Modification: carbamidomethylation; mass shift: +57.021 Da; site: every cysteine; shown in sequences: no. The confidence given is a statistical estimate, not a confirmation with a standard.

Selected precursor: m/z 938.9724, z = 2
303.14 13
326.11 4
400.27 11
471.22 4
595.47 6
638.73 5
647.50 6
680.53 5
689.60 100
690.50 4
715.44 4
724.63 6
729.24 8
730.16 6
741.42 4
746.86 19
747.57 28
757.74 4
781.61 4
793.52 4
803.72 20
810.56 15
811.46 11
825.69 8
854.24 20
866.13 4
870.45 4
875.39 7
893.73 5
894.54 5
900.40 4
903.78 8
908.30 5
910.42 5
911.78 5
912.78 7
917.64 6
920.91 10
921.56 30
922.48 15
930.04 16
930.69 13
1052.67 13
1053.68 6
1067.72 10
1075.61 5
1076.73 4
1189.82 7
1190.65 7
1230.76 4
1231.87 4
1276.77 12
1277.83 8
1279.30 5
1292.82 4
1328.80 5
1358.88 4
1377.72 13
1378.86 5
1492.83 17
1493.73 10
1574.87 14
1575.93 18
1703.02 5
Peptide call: GITIN[+0.9840]TSHIEYQTDKR
Estimated confidence: 99%
Modifications: deamidation on N5
Formula: C80H129N23O29
Monoisotopic mass: 1875.9327 Da
Mass error: -1.3 ppm
Explained intensity: 61%
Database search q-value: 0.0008
Protein match: Elongation factor Tu (tuf, A6QEK0)
Organism: Staphylococcus aureus
Observed mass: 1875.930 Da
Residues the ladder does not order: G1-I2, I9-E10, T13-D14
Fragment ions: 689.60 -> y11++, 921.56 -> b9-NH3+ or y7-H2O+, 854.24 -> y14++, 803.72 -> y13++, 746.86 -> y12++, 1492.83 -> y12+, 930.04 -> precursor-H2O++, 810.56 -> y6+, 1574.87 -> b14+, 1377.72 -> y11+, 303.14 -> y2+, 1052.67 -> y8+, 1276.77 -> y10+, 400.27 -> y3-H2O+, 1493.73 -> y12+ isotope, 1067.72 -> b10+, 825.69 -> b8+, 1277.83 -> y10+ isotope, 1189.82 -> y9+, 1053.68 -> y8+ isotope, 595.47 -> y9++, 647.50 -> y5+, 1703.02 -> b15+, 1378.86 -> y11+ isotope, 1230.76 -> b11+, 1358.88 -> b12+, 793.52 -> y6-NH3+

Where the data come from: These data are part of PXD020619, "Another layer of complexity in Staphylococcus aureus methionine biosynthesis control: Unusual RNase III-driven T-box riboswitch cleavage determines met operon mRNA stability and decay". The specimen is from Staphylococcus aureus subsp. aureus str. Newman. Digestion enzyme: trypsin. The technique used to fragment the peptides was CID. The fragment scans are low resolution (about ±0.5 m/z).